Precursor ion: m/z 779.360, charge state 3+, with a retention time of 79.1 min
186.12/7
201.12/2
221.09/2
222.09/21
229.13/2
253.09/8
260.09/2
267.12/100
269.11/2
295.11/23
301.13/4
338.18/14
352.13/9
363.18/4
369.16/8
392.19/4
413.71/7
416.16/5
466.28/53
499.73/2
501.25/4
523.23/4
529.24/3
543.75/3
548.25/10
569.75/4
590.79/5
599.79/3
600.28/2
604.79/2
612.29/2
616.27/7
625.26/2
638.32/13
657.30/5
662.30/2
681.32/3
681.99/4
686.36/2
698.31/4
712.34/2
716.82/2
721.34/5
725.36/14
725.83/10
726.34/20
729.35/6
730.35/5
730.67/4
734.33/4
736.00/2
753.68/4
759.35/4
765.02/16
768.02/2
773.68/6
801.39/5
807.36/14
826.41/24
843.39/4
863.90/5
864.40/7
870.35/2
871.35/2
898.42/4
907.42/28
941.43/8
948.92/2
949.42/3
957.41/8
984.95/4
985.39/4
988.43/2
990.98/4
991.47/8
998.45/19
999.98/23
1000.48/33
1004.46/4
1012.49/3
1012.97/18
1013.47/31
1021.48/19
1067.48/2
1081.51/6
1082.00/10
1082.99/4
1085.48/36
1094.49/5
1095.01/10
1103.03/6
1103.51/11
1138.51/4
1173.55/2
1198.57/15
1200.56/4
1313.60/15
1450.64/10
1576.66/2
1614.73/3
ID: (+43.01)-MYGKSLYHDISGDTSGDYRK (favoured, 70%); else MYGK(+43.01)SLYHDISGDTSGDYRK (outside chance, 25%)
The doubt is over which residue is modified.
Peak identities, taking the likeliest candidate:
| m/z | ion |
|---|---|
| 466.28 | y3 |
| 1085.48 | y10 |
| 1000.48 | y18^2 M+1 |
| 907.42 | y16^2 |
| 826.41 | y7 |
| 999.98 | y18^2 |
| 998.45 | y9 |
| 1313.60 | y12 |
| 1198.57 | y11 |
| 725.36 | y6 |
| 807.36 | y14^2 |
| 638.32 | y5 |
| 725.83 | y13^2 |
| 1450.64 | y13 |
| 991.47 | y18-NH3^2 |
| 941.43 | y8 |
| 864.40 | y15^2 M+1 |
| 413.71 | y7^2 |
| 1081.51 | y19^2 |
| 773.68 | prec-NH3^3 |
| 863.90 | y15^2 |
| 416.16 | internal YHD |
| 721.34 | y19^3 |
| 657.30 | y12^2 |
| 523.23 | b4 |
| 569.75 | b9^2 |
| 898.42 | y16-H2O^2 |
| 501.25 | internal SLYH |
| 1138.51 | b9 |
| 363.18 | y6^2 |
| 990.98 | y18-H2O^2 |
| 529.24 | internal LYHD |
| 599.79 | y11^2 |
| 260.09 | internal SGD |
| 499.73 | y9^2 |
| 716.82 | y13-H2O^2 |
| 1067.48 | y10-H2O |

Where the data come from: The biological source of the sample is Homo sapiens. Conditions of this sample: strain: LoVo. The peptides come from proteins digested with trypsin. Precursors were fragmented using HCD.